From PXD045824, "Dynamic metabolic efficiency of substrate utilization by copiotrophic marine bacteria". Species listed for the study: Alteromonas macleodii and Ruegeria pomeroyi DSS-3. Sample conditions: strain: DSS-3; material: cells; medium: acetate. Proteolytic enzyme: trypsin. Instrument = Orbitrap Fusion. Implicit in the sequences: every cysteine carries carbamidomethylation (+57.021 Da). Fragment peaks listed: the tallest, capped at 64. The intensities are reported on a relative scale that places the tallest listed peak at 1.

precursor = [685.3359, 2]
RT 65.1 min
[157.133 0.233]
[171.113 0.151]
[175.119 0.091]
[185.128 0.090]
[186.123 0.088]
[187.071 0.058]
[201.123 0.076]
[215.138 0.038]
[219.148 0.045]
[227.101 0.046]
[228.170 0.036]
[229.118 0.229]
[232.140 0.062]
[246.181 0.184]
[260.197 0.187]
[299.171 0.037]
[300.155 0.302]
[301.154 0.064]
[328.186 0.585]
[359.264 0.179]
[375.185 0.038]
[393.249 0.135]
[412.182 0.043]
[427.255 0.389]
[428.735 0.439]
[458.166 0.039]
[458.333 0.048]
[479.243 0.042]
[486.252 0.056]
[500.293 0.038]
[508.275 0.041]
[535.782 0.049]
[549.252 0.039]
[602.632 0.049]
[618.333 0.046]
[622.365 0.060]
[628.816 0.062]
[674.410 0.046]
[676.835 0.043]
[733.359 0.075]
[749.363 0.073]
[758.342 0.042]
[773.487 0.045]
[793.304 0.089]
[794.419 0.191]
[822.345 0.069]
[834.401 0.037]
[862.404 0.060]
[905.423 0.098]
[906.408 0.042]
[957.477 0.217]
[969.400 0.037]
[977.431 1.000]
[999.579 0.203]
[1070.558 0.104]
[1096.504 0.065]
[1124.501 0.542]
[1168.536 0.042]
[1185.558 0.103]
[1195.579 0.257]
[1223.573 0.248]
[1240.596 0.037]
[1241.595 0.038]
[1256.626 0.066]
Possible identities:
1) AINYRDEDFVK: 0.90
Modified residues: none; Formula: C61H92N16O20; Share of listed intensity explained: 38%; Bonds covered: 8 of 10; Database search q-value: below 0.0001; Measured neutral mass: 1368.657 Da
Fragment annotation: a2 157.133 | b2 185.128 | y2-H2O 228.170 | y2 246.181 | b3 299.171 | y3 393.249 | y4 508.275 | b5 618.333 | b6 733.359 | b7 862.404 | b8 977.431 | a9 1096.504 | b9 1124.501 | y9 1185.558 | a10 1195.579 | b10 1223.573